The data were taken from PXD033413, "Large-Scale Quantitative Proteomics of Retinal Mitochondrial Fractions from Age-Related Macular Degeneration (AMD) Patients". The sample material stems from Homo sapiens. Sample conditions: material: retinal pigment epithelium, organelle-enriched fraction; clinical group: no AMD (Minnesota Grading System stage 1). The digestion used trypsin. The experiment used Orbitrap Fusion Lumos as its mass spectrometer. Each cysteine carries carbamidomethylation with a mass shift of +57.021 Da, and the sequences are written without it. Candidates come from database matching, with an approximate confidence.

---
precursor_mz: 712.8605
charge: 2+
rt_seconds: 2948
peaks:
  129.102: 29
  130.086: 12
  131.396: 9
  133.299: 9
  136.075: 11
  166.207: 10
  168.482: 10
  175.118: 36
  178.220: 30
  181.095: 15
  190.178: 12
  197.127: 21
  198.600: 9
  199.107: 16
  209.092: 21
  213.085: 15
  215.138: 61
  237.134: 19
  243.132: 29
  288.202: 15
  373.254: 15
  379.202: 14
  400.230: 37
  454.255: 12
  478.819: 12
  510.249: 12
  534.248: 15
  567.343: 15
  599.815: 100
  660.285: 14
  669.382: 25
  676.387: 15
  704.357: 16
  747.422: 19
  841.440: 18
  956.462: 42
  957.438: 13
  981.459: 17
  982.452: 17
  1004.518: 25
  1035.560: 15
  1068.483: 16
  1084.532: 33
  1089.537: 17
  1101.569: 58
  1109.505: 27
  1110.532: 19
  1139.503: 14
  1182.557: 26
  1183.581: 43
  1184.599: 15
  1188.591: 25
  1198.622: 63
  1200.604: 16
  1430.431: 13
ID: EPPPGAEAYIPQR
Conf.: very high
Chemical formula: C64H97N17O20; Calculated monoisotopic mass: 1423.7096 Da; Precursor mass error: -2.2 ppm; Matched intensity: 36%; Organism: Homo sapiens; Residues whose order the peaks leave open: E1-P2, G5-E7, Y9-I10, P11-Q12
Fragment ions: immonium Y 136.075, y1 175.118, a2 199.107, b2-H2O 209.092, y3 400.230, y11^2 599.815, y5 676.387, precursor-NH3^2 704.357, y6 747.422, y9 1004.518, y10-NH3 1084.532, y10 1101.569, y11 1198.622